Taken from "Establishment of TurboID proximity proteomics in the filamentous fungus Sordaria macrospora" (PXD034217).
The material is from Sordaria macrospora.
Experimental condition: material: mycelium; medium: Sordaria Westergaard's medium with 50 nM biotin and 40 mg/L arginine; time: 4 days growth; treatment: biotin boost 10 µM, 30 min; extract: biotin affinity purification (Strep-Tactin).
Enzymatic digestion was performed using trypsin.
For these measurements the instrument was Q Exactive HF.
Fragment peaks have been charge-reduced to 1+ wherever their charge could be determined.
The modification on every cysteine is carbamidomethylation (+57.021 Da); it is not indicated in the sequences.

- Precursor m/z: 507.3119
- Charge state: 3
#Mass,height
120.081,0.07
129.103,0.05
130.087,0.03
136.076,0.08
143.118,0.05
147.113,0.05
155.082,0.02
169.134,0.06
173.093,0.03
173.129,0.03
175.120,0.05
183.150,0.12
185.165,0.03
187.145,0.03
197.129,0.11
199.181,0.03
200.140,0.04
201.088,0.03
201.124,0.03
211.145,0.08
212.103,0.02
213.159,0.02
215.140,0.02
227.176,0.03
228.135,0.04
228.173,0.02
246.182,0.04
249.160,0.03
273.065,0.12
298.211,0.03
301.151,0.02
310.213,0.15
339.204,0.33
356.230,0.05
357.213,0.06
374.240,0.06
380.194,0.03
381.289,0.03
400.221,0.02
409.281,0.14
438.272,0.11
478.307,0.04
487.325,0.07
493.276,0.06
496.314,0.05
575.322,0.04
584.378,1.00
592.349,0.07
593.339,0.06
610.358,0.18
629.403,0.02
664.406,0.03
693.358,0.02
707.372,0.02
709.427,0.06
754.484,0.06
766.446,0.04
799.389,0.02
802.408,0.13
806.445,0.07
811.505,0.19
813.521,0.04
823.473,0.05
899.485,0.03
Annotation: y(1) = 147.113, y(2) = 246.182, y(3) = 374.240, y(4) = 487.325, y(5) = 584.378, y(7) = 754.484, y(8) = 811.505, b(2) = 197.129, b(3) = 310.213, b(4) = 409.281, b(5) = 496.314, b(6) = 610.358, b(7) = 709.427, b(8) = 766.446, b(9) = 823.473, y(1)-H2O = 129.103, y(1)-NH3 = 130.087, y(2)-H2O = 228.173, y(3)-H2O = 356.230, y(3)-NH3 = 357.213, b(5)-H2O = 478.307, b(6)-H2O = 592.349, b(9)-NH3 = 806.445, a(2) = 169.134, a(4) = 381.289, internal-IP-CO = 183.150, internal-VI-CO = 185.165, internal-QV-CO = 200.140, internal-IP = 211.145, internal-VI = 213.159, internal-QV = 228.135, internal-VSN = 301.151, internal-PLQ = 339.204, internal-VSNV = 400.221, internal-PLQV = 438.272
Rank 1: PVIVSNVGGIPLQVK, near certain
Modifications: none; Calculated mass: 1518.9134 Da; Precursor error: +0.3 ppm; Intensity explained: 75%; Backbone bonds with an ion: 13 of 14; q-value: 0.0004; Protein: Glycosyl transferase family 1 domain-containing protein (SMACR_05699, A0A8S8ZNX9); Neutral mass: 1518.914 Da